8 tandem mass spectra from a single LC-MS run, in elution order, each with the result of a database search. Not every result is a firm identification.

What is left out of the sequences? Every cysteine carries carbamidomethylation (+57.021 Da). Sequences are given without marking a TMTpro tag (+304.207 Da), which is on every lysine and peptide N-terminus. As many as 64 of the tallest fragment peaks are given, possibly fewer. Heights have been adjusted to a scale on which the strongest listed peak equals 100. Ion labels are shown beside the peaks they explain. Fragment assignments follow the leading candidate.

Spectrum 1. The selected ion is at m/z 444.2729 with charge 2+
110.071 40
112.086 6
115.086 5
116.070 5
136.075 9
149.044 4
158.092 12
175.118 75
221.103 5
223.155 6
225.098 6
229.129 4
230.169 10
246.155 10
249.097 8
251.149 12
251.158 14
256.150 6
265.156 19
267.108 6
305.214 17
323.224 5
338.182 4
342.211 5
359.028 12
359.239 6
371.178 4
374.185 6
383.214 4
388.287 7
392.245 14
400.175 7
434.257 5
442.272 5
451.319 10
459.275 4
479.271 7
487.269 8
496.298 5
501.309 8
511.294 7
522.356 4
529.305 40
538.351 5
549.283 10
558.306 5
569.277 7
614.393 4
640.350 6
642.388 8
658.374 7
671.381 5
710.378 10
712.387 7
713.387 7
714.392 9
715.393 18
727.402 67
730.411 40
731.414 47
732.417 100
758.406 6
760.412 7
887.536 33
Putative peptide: no confident match
Observed mass: 886.531 Da

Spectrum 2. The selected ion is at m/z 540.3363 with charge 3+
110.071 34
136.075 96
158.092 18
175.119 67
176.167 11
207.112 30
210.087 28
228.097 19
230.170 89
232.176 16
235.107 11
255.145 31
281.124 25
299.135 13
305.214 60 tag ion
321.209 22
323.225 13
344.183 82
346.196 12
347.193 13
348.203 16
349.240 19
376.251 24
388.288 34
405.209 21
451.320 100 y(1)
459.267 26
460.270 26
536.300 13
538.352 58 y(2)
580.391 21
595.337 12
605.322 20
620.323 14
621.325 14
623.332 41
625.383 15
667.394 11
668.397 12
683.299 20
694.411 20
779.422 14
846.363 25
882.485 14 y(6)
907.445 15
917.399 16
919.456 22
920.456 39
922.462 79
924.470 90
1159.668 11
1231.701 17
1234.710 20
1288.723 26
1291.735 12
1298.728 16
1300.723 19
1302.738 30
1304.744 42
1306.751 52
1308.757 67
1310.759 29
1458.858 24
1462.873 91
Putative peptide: KSDAASK (tentative, 50%) / KEAGSSK (doubtful, 10%) / other (tentative, 40%)
Different peptides fit this precursor.
Observed mass: 1617.987 Da

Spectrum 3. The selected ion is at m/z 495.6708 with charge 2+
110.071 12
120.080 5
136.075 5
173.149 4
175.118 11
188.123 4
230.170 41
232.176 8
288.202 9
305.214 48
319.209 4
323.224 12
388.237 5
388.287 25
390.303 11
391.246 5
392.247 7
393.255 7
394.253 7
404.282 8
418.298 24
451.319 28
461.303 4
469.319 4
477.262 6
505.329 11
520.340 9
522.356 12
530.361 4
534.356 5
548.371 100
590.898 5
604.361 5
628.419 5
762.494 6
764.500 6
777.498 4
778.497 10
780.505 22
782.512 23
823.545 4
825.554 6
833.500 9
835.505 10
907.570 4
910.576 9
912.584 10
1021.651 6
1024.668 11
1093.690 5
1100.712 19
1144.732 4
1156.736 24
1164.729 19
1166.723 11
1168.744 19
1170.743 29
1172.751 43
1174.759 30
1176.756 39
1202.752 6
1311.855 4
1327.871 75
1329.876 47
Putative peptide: no peptide assigned
Observed mass: 989.327 Da

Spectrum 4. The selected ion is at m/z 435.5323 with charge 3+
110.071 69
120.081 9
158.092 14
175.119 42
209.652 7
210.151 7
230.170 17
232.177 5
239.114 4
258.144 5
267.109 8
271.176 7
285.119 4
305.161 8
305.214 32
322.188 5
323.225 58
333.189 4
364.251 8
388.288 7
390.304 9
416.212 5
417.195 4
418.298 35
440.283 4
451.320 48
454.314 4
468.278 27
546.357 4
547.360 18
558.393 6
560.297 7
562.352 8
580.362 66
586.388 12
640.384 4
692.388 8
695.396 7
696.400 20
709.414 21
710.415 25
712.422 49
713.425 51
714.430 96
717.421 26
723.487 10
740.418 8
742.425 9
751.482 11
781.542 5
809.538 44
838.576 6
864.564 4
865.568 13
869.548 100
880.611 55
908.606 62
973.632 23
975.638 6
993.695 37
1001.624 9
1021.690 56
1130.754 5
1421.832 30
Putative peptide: not identified
Observed mass: 1303.575 Da

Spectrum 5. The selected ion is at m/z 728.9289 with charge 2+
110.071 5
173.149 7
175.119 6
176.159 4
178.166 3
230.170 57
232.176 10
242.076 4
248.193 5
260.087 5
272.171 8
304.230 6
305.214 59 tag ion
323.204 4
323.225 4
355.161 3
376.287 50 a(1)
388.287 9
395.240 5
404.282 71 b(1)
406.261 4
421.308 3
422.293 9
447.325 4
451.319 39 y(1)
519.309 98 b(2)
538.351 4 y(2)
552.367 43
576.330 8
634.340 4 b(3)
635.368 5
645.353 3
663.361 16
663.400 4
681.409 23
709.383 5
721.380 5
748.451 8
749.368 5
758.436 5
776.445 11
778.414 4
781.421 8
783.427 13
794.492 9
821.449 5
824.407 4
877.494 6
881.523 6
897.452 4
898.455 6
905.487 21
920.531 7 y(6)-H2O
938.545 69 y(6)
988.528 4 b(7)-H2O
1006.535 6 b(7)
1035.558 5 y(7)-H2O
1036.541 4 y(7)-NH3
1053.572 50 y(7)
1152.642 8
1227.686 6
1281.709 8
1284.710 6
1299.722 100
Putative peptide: VDDALTSK (doubtful, 25%) / other (leaning, 75%)
Observed mass: 1455.843 Da

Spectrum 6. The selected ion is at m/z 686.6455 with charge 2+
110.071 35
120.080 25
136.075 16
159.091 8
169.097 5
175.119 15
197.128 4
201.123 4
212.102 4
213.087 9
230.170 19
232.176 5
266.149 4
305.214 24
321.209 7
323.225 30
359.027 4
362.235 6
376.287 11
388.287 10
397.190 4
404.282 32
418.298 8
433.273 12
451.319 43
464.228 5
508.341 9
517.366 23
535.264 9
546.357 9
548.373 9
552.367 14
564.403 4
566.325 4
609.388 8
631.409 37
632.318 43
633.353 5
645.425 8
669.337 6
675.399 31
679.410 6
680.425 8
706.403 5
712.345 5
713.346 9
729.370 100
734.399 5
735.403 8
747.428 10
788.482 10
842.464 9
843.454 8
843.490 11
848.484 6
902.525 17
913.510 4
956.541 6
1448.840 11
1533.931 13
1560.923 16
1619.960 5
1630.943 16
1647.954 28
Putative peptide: unknown
Observed mass: 1371.276 Da

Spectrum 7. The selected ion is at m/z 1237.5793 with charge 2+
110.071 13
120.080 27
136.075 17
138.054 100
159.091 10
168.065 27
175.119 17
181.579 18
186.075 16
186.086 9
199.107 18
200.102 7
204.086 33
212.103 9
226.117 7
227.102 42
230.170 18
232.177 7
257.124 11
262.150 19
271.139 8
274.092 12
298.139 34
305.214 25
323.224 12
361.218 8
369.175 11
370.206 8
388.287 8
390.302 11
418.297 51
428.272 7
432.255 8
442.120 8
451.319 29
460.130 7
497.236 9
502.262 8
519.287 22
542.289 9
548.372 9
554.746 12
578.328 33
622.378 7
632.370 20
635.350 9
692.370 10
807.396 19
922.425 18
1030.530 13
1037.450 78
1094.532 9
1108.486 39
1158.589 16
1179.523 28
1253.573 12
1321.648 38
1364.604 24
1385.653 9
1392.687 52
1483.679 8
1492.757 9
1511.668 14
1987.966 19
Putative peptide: no confident match
Observed mass: 2473.144 Da
Several fragments fit a peptide of similar m/z: LCGGDDDAAGQFFPEAAQVAYQM(+15.99)WELSAVSR/3 at m/z 1237.25, with y(1) 175.12, y(2) 262.15, y(3) 361.22, y(4) 432.26, y(5) 519.29, b(2) 578.33, y(6) 632.37, b(3) 635.35, b(4) 692.37, b(5) 807.40, b(6) 922.43, b(7) 1037.45, y(9) 1094.53, b(8) 1108.49, b(9) 1179.52, b(11) 1364.60, y(11) 1385.65, b(12) 1511.67

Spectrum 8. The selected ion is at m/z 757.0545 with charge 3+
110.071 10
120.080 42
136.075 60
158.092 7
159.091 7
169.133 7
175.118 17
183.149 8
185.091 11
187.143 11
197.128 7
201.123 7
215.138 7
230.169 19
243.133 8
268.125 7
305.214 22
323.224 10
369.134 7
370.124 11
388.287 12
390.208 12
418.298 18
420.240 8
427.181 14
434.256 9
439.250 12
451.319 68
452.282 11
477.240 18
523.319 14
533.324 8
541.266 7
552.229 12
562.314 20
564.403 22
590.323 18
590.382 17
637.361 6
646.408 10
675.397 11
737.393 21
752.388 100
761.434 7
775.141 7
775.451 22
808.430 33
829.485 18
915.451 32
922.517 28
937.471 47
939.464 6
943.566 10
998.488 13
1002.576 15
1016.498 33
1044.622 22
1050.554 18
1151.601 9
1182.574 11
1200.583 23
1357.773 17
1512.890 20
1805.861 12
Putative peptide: unidentified
Observed mass: 2268.142 Da

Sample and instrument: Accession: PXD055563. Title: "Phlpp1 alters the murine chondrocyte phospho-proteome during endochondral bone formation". Material from Mus musculus was analysed. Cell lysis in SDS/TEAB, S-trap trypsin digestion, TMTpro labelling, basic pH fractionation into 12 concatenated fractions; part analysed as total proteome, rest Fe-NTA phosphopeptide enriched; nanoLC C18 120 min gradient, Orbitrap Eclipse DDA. Experimental condition: material: chondrocytes; extract: total protein (unenriched); fraction: 12. Digestion: trypsin.